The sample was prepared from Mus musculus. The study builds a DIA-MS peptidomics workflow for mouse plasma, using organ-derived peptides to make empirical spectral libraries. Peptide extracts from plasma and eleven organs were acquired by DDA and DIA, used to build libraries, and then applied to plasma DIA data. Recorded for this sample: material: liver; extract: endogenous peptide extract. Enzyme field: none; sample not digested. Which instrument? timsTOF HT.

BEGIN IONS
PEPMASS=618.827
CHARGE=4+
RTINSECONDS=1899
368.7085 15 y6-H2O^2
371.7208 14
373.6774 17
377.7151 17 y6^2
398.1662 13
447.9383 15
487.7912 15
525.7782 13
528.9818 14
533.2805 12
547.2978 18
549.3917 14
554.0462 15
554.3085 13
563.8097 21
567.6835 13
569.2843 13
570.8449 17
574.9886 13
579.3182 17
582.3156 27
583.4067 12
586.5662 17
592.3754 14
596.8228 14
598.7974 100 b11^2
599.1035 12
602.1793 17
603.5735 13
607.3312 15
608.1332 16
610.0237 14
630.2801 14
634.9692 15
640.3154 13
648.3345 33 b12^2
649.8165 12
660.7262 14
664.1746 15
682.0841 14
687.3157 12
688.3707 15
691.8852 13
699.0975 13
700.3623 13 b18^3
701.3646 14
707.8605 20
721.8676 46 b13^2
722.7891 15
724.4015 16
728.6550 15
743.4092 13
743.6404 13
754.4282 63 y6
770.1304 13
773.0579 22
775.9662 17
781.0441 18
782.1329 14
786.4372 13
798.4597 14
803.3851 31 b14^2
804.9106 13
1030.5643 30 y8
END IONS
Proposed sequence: RPPGREAYPGDVFYLHSRLLE
Confidence: fairly confident
Chemical formula: C113H170N32O31
Monoisotopic mass: 2471.2710 Da
Matched intensity: 30%
Bond coverage: 6 of 20
From protein: ATP synthase F(1) complex subunit alpha, mitochondrial (Atp5f1a, Q03265)